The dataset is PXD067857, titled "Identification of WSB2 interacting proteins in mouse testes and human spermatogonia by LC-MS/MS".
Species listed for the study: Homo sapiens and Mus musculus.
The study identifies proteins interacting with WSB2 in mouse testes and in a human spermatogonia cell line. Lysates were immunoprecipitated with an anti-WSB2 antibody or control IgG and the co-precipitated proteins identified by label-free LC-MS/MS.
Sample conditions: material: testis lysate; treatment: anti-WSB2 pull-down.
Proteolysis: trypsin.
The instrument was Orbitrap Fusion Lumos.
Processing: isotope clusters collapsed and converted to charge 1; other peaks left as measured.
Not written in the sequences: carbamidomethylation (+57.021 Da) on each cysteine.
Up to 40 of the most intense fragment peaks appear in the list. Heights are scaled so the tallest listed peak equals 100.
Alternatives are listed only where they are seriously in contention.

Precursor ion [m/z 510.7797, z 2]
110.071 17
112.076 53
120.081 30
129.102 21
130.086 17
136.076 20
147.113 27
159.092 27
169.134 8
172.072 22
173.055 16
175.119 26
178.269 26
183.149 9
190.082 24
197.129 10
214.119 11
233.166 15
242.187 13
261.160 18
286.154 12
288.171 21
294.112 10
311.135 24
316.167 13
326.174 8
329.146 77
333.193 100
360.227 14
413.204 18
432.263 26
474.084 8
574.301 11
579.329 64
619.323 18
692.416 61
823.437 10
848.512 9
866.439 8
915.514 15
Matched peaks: {"147.113": "y1 +K", "333.193": "y2 +W", "432.263": "y3 +V", "579.329": "y4 +F", "692.416": "y5 +I", "848.512": "y6 +K(fo)", "173.055": "b2 +DG", "329.146": "b3 +K(fo)", "129.102": "y1-H2O", "130.086": "y1-NH3", "316.167": "y2-NH3", "311.135": "b3-H2O", "214.119": "int(GK(fo))", "233.166": "int(IF-CO)", "261.160": "int(IF)", "286.154": "int(VW)", "360.227": "int(IFV)", "120.081": "imm(F)", "159.092": "imm(W)"}
Proposed peptides:
* DGK(fo)IFVWK (prob. 0.90)
Formula: C50H73N11O12
Neutral mass: 1019.545 Da
Order taken from the database: D1-G2